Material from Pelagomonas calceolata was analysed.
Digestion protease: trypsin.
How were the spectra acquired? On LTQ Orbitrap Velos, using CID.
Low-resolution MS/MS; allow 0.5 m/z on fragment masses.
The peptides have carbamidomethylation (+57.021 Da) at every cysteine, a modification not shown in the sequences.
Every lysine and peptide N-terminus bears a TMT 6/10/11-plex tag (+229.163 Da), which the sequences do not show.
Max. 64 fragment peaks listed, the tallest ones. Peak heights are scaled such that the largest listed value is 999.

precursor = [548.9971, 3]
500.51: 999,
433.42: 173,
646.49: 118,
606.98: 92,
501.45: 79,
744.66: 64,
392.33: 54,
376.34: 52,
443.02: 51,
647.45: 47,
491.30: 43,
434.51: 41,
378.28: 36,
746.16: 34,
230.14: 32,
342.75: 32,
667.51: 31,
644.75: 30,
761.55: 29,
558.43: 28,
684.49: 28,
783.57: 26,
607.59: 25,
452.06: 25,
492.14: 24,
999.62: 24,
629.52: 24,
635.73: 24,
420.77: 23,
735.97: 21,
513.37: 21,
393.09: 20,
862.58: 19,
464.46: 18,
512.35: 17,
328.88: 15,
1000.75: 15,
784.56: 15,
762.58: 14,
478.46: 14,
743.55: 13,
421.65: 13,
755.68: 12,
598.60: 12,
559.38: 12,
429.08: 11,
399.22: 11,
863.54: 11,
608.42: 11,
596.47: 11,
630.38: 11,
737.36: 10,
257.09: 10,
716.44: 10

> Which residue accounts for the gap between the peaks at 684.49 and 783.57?
Spacing 99.08 -> valine (V), residue mass 99.07.

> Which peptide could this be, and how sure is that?
- RGVAAVTDVNGK (confidence 0.99)

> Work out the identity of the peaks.
mz,ion
376.34,y1
433.42,y2
646.49,y4
761.55,y5
862.58,y6
684.49,b5
342.75,b5++
783.57,b6
392.33,b6++
443.02,b7++
999.62,b8
500.51,b8++
606.98,b10++
629.52,y4-NH3
667.51,b5-NH3
491.30,b8-H2O++
434.51,y2 isotope
630.38,y4-NH3 isotope
647.45,y4 isotope
762.58,y5 isotope
784.56,b6 isotope
863.54,y6 isotope
1000.75,b8 isotope

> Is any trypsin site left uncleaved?
Yes; the enzyme missed 1, after R1.